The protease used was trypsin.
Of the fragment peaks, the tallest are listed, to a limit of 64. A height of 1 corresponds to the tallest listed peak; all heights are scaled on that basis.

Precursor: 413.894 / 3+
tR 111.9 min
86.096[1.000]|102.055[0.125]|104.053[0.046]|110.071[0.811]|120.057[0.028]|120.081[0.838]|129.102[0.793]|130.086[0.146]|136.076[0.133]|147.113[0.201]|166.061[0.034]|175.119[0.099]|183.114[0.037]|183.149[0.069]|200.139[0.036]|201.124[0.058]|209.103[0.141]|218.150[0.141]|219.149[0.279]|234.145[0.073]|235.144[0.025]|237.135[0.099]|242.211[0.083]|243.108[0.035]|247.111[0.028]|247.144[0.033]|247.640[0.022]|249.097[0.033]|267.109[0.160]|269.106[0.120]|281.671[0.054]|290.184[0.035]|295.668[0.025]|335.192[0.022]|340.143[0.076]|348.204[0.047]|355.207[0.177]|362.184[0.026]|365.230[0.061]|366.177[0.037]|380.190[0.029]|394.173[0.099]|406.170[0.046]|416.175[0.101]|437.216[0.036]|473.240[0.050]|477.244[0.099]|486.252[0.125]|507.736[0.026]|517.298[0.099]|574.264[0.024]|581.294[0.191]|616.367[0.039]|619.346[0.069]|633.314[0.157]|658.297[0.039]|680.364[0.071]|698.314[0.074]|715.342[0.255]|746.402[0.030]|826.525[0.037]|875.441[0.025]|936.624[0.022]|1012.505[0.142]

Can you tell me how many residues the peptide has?
It has 10 residues.

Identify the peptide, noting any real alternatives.
1. KVHELFMHAK (confidence 99%)

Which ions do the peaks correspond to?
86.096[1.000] [immonium L/I]|102.055[0.125] [immonium E]|104.053[0.046] [immonium M]|110.071[0.811] [immonium H]|120.057[0.028] [unknown]|120.081[0.838] [immonium F]|129.102[0.793] [y1-H2O]|130.086[0.146] [y1-NH3]|136.076[0.133] [unknown]|147.113[0.201] [y1]|166.061[0.034] [unknown]|175.119[0.099] [unknown]|183.114[0.037] [unknown]|183.149[0.069] [unknown]|200.139[0.036] [y2-H2O]|201.124[0.058] [y2-NH3]|209.103[0.141] [int(HA)]|218.150[0.141] [y2]|219.149[0.279] [unknown]|234.145[0.073] [unknown]|235.144[0.025] [unknown]|237.135[0.099] [int(VH)]|242.211[0.083] [unknown]|243.108[0.035] [unknown]|247.111[0.028] [unknown]|247.144[0.033] [unknown]|247.640[0.022] [b4++]|249.097[0.033] [int(HE-H2O)]|267.109[0.160] [int(HE)]|269.106[0.120] [int(MH)]|281.671[0.054] [unknown]|290.184[0.035] [unknown]|295.668[0.025] [b5-NH3++]|335.192[0.022] [unknown]|340.143[0.076] [int(MHA)]|348.204[0.047] [b3-NH3]|355.207[0.177] [y3]|362.184[0.026] [int(HEL-H2O)]|365.230[0.061] [b3]|366.177[0.037] [int(VHE)]|380.190[0.029] [int(HEL)]|394.173[0.099] [unknown]|406.170[0.046] [unknown]|416.175[0.101] [int(FMH)]|437.216[0.036] [unknown]|473.240[0.050] [unknown]|477.244[0.099] [b4-NH3]|486.252[0.125] [y4]|507.736[0.026] [unknown]|517.298[0.099] [unknown]|574.264[0.024] [unknown]|581.294[0.191] [unknown]|616.367[0.039] [unknown]|619.346[0.069] [unknown]|633.314[0.157] [y5]|658.297[0.039] [unknown]|680.364[0.071] [unknown]|698.314[0.074] [unknown]|715.342[0.255] [unknown]|746.402[0.030] [y6]|826.525[0.037] [unknown]|875.441[0.025] [y7]|936.624[0.022] [unknown]|1012.505[0.142] [y8]

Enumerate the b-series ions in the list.
b3 and b4.

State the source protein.
Cell division protein FstH (BB413_02700, A0A2A6XEN4, Helicobacter pylori), residues 242 to 251 (not unique: other genes encoding it, 33).